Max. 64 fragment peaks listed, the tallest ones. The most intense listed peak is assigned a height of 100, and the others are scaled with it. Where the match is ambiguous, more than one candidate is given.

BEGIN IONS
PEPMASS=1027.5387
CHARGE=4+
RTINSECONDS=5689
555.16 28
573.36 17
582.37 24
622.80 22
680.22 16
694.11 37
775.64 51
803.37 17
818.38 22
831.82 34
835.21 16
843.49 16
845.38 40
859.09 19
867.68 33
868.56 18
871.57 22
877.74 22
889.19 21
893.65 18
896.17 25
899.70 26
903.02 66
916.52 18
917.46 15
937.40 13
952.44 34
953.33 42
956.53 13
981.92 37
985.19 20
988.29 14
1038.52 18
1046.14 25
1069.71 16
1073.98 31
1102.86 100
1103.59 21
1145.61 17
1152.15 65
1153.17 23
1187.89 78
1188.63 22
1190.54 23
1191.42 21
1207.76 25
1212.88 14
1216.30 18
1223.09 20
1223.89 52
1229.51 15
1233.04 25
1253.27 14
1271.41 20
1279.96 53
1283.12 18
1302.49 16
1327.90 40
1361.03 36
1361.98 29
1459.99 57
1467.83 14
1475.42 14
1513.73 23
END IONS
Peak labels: y20^2 1102.86; y22^2 1187.89; b18^2 903.02; y21^2 1152.15; y24^2 1279.96; b15^2 775.64; y8 845.38; b14^2 694.11; y25^2 1361.03; b16^2 831.82; b19^2 952.44; b17^2 867.68; b21^2 1073.98; y19^2 1046.14; b12 1190.54; y14 1513.73; b7-NH3 818.38; b12+i 1191.42; y23^2 1223.09; y9 916.52; b7 835.21; y16^2 843.49; b24-H2O^2 1253.27; b28^2 1475.42
Matches:
#1 KGNYSERVGAGAPVYLAAVLEYLTAEILELAGNAARDNK - very high
Modified residues: none
Calculated monoisotopic mass: 4106.1437 Da
Explained intensity: 49%
Cleavages seen: 15 of 38
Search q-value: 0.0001

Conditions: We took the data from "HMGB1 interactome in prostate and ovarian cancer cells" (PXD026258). The sample is from Homo sapiens. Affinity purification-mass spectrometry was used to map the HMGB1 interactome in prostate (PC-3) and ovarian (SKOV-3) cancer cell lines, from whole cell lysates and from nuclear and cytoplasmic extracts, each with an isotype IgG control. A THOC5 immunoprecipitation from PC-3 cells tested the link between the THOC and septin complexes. Sample conditions: material: cancer cells. enzyme=trypsin. Spectra were acquired by CID fragmentation; the instrument was LTQ Orbitrap Velos. Fragment m/z values are accurate only to about 0.5.